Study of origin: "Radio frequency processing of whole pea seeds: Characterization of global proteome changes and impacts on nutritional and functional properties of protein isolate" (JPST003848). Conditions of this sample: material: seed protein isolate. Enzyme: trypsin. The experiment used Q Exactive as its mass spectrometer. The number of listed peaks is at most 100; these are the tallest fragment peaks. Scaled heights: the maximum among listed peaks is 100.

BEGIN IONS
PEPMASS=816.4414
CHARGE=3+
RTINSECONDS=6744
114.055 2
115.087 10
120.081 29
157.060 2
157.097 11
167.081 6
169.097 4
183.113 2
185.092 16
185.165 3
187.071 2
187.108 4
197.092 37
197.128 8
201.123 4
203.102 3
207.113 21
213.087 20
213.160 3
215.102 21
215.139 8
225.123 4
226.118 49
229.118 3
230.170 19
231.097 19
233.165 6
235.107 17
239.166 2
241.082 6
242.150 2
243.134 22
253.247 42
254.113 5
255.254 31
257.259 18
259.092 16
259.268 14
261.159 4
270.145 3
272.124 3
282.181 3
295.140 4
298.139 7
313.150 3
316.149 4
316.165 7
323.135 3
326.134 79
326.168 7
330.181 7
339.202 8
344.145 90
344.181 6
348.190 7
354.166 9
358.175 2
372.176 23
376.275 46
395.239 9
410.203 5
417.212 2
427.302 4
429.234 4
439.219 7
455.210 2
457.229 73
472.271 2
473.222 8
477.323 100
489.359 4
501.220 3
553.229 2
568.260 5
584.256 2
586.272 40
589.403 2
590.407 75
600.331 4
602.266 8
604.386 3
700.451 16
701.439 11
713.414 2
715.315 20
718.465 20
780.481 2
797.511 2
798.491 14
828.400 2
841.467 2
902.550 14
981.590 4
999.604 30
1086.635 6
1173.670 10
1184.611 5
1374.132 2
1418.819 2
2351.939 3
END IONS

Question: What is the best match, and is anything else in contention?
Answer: (+42.01)-ATELEELVSFLSSPSPQITK(+229.16)
Confidence: 99%

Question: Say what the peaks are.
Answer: 114.055 b1+, 120.081 Imm-F, 157.097 int(SP-CO), 167.081 int(SP-H2O), 183.113 int(LS-H2O), 185.092 int(SP), 185.165 int(LV-CO), 187.108 a2+, 197.092 b2-H2O+, 197.128 int(IT-H2O), 201.123 int(LS), 203.102 int(TE-CO), 207.113 int(SF-CO), 213.087 int(TE-H2O), 213.160 int(LV), 215.102 b2+, 215.139 int(IT), 225.123 int(EL-H2O), 226.118 int(PQ), 230.170 whole tag, 231.097 int(TE), 233.165 int(FL-CO), 235.107 int(SF), 239.166 y2++, 241.082 int(EE-H2O), 242.150 int(QI), 243.134 int(EL), 254.113 int(SSP-H2O), 259.092 int(EE), 261.159 int(FL), 272.124 int(SSP), 295.140 int(SPQ-H2O), 313.150 int(SPQ), 316.149 a3+, 326.134 b3-H2O+, 326.168 int(TEL-H2O), 330.181 int(SFL-H2O), 339.202 int(PQI), 344.145 b3+, 344.181 int(TEL), 348.190 int(SFL), 354.166 int(ELE-H2O), 372.176 int(ELE), 376.275 y1+, 410.203 int(PSPQ), 429.234 a4+, 439.219 b4-H2O+, 457.229 b4+, 473.222 int(TELE), 477.323 y2+, 501.220 int(ELEE), 568.260 b5-H2O+, 586.272 b5+, 590.407 y3+, 700.451 y4-H2O+, 701.439 y4-NH3+, 715.315 b6+, 718.465 y4+, 797.511 y5-H2O+, 798.491 y5-NH3+, 828.400 b7+, 902.550 y6+, 981.590 y7-H2O+, 999.604 y7+, 1086.635 y8+, 1173.670 y9+